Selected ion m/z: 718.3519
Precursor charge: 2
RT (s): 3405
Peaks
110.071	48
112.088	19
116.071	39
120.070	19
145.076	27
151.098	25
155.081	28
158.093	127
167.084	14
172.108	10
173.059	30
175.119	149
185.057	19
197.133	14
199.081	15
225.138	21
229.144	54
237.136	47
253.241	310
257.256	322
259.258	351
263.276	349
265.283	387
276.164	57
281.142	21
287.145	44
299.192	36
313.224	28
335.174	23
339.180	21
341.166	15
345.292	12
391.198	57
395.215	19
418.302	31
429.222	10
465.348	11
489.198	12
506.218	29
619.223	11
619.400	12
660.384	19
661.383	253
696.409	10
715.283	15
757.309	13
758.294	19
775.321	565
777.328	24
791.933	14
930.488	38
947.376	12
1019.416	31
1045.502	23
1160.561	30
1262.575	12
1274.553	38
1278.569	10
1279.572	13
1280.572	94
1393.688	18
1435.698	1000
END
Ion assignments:
175.12	y1 +R
276.16	y2 +T
391.20	y3 +D
506.22	y4 +D
775.32	y7 +PGD
947.38	y9 +GD
418.30	b1 +(+304.21)-L
661.38	b4 +AGD
930.49	b7 +PGD
1045.50	b8 +D
1160.56	b9 +D
158.09	y1-NH3
489.20	y4-NH3
757.31	y7-H2O
758.29	y7-NH3
1435.70	parent
112.09	imm. R-NH3
Peptide call: (+304.21)-LAGDPGDDDTR (99%)
Modifications: a TMTpro tag on the N-terminus; Molecular formula: C52[13C]7H95N15[15N]2O24; Backbone bonds with an ion: 7 of 10; Taxon: Cricetulus griseus

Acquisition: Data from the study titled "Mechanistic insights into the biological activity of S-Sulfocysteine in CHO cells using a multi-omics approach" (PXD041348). Material from Cricetulus griseus was analysed. Experimental condition: run type: fraction series; strain: CHO-K1 GS; material: cells; extract: tryptic peptides, high pH reversed-phase fraction; fraction: fraction 1. Proteins were subjected to digestion with trypsin. The instrument in this experiment was timsTOF Pro.